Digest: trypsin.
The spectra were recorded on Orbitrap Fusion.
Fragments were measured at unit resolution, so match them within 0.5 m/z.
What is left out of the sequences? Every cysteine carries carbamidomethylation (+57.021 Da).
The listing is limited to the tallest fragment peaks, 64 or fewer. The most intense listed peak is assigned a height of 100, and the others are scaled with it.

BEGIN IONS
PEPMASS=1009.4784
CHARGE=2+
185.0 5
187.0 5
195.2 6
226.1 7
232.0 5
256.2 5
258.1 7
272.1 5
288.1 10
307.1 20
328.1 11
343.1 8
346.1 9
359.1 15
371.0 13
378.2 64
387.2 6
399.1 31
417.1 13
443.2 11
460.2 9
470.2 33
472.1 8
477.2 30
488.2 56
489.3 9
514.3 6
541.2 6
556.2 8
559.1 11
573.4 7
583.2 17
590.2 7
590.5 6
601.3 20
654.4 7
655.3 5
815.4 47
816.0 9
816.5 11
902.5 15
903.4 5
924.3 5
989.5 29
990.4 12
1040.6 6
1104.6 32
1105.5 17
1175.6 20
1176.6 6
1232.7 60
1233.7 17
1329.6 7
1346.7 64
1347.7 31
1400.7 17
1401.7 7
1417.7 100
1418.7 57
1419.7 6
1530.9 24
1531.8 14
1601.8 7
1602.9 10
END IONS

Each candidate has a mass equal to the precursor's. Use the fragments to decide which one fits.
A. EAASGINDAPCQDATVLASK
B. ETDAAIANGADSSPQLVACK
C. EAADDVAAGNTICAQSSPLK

Best fit: B
Ion matches (b and y): 5 for A, 18 for B and 7 for C.

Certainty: 99%
Explained peaks:
307.1  y2
328.1  b3-H2O
346.1  b3
378.2  y3
399.1  b4-H2O
417.1  b4
460.2  a5 or y4-NH3
470.2  b5-H2O
477.2  y4
488.2  b5
489.3  b5 iso1
583.2  b6-H2O
590.5  y5
601.3  b6
654.4  b7-H2O
815.4  y7
902.5  y8
903.4  y8 iso1
989.5  y9
990.4  y9 iso1
1104.6  y10
1105.5  y10 iso1
1175.6  y11
1176.6  y11 iso1
1232.7  y12
1233.7  y12 iso1
1329.6  y13-NH3
1346.7  y13
1347.7  y13 iso1
1400.7  y14-NH3 or a15
1417.7  y14
1418.7  y14 iso1
1530.9  y15
1531.8  y15 iso1
1601.8  y16